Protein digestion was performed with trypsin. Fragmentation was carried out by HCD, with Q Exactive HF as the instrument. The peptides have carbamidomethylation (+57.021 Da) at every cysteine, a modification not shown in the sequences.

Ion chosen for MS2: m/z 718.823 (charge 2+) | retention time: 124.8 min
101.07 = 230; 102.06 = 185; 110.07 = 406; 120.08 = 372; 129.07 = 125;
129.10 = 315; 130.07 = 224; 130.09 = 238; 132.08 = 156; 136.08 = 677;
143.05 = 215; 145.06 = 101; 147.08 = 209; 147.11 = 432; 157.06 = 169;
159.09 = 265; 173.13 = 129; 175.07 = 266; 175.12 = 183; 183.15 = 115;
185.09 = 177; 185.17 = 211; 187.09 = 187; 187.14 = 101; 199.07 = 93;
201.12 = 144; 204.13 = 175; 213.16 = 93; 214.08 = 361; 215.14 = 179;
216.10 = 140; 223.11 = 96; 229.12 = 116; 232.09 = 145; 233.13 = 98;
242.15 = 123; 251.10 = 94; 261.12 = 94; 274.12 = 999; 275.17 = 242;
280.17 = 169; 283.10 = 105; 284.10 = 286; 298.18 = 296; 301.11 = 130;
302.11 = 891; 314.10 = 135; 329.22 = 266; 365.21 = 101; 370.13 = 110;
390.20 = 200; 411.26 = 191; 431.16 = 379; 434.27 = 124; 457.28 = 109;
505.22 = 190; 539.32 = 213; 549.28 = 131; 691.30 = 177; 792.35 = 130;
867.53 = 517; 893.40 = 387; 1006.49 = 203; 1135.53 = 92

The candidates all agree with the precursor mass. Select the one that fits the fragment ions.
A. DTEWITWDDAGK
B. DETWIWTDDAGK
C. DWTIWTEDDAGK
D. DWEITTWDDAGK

Answer: D

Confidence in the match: confident, 99%
Labelled peaks: 274.12 a2, 302.11 b2, 147.11 y1, 893.40 y8, 431.16 b3, 129.10 y1-18, 284.10 b2-18, 159.09 Imm-W, 275.17 y3, 130.09 y1-17, 1006.49 y9, 390.20 y4, 505.22 y5, 102.06 Imm-E, 691.30 y6, 204.13 y2, 792.35 y7, 1135.53 y10